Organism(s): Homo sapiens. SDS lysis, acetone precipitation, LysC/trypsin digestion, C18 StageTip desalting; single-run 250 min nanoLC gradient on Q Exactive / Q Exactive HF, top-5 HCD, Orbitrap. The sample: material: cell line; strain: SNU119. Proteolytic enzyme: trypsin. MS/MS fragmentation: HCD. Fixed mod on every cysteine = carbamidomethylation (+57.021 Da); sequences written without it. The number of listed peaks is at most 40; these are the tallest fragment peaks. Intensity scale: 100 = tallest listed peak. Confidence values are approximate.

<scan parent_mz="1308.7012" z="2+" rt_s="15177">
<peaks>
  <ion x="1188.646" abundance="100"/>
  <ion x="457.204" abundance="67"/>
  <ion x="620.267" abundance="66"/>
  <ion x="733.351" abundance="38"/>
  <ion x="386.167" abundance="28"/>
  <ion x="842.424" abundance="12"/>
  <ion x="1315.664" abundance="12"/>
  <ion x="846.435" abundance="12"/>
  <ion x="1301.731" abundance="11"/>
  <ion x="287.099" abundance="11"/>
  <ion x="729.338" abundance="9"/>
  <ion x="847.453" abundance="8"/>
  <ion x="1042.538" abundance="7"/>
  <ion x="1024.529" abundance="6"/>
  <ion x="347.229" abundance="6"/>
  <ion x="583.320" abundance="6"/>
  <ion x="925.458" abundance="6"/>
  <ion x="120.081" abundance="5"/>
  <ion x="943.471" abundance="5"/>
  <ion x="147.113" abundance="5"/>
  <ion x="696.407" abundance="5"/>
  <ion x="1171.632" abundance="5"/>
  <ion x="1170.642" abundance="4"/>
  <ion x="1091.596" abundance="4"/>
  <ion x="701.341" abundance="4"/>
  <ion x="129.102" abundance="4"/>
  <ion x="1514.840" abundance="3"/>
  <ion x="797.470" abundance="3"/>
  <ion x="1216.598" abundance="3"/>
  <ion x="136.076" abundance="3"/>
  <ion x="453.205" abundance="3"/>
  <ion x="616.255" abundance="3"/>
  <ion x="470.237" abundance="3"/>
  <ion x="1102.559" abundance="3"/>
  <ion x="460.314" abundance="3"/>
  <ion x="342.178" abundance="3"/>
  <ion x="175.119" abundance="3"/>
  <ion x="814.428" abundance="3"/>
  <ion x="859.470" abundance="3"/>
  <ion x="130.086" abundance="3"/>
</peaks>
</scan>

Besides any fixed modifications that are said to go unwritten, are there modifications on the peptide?
Yes, the following: carbamylation on the N-terminus.

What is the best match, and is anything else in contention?
[+43.0058]-DQVAYLIQQNVIPPFCNLLTVK 99%

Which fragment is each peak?
| m/z | ion |
|---|---|
| 120.081 | F immonium |
| 129.102 | y1-H2O |
| 130.086 | y1-NH3 |
| 136.076 | Y immonium |
| 147.113 | y1 |
| 287.099 | b2 |
| 342.178 | internal-QNV |
| 347.229 | y3 |
| 386.167 | b3 |
| 457.204 | b4 |
| 460.314 | y4 |
| 470.237 | internal-QQNV |
| 616.255 | internal-PPFCN |
| 620.267 | b5 |
| 729.338 | internal-PPFCNL |
| 733.351 | b6 |
| 846.435 | b7 |
| 1091.596 | y9 |
| 1102.559 | b9 |
| 1170.642 | y10-H2O |
| 1188.646 | y10 |
| 1216.598 | b10 |
| 1301.731 | y11 |
| 1315.664 | b11 |
| 1514.840 | y13 |

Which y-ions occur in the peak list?
y1, y3, y4, y9, y10, y11 and y13.

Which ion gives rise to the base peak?
The peak at m/z 1188.646 is y10: the last 10 residues (PPFCNLLTVK), charge 1+.